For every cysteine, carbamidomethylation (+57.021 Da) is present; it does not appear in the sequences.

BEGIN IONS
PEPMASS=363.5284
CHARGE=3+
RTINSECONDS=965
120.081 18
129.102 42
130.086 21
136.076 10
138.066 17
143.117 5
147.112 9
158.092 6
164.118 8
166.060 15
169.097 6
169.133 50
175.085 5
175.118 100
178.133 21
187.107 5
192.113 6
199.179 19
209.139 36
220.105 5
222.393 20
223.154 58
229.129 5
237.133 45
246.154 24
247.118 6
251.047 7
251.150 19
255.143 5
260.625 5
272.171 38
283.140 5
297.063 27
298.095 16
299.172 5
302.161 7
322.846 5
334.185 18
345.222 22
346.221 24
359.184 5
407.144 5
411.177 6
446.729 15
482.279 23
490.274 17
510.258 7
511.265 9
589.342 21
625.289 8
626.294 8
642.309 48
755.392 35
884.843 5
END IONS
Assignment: PVHICHVAR
Est. probability: 0.99
Elemental formula: C47H77N17O11S | Calculated monoisotopic mass: 1087.5709 Da | Precursor mass error: -6.9 ppm | Matched intensity: 37% | Cleavages seen: 7 of 8 | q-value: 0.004 | From protein: Multifunctional protein CAD (Cad, B2RQC6) | Protein's organism: Mus musculus | Precursor neutral mass: 1087.563 Da | Peptide ends: one end was not made by the enzyme | Order not fixed by the main ion series: P1-V2
Assigned peaks: {"175.118": "y1", "246.154": "y2", "345.222": "y3", "482.279": "y4", "642.309": "y5", "755.392": "y6", "446.729": "y7²⁺", "334.185": "b3", "158.092": "y1-NH3", "229.129": "y2-NH3", "625.289": "y5-NH3", "169.133": "a2", "411.177": "int. HIC"}

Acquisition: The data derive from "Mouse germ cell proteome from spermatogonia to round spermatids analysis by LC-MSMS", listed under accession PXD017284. Sample from Mus musculus. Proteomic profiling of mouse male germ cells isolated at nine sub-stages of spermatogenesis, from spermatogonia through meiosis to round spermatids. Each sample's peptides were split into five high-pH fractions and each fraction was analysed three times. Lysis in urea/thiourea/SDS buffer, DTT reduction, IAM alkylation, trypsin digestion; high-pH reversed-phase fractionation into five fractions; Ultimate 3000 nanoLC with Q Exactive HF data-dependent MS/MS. Conditions of this sample: material: male germ cells; fraction: fraction 5. Enzymatic digestion was performed using trypsin. The fragmentation method was HCD, and the measurements were made on Q Exactive HF.